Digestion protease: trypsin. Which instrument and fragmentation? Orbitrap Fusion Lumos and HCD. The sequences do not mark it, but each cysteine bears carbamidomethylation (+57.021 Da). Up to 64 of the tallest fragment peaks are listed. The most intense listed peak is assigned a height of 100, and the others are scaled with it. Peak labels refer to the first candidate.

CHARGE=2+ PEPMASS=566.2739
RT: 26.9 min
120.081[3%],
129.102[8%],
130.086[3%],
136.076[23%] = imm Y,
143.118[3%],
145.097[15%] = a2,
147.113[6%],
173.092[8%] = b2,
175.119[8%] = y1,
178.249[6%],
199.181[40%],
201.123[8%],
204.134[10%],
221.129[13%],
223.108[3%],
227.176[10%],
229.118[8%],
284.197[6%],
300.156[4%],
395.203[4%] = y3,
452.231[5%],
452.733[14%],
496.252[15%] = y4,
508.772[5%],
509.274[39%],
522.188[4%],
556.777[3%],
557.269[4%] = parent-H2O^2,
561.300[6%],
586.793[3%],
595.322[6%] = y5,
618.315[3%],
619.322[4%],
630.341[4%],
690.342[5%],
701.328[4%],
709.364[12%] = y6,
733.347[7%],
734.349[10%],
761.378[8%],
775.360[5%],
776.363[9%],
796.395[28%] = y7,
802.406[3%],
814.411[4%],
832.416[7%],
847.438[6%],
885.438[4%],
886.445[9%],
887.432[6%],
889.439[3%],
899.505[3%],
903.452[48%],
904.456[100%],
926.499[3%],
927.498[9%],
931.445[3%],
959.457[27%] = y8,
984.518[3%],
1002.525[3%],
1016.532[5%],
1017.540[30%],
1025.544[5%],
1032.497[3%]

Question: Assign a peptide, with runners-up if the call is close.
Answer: TAYSNVTYGR
Confidence in the match: very high

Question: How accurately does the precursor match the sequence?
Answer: The mass error is -2.1 ppm, as the calculated m/z is 566.2751.

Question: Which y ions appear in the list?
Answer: y1, y3, y4, y5, y6, y7 and y8.

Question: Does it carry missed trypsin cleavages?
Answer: No, none.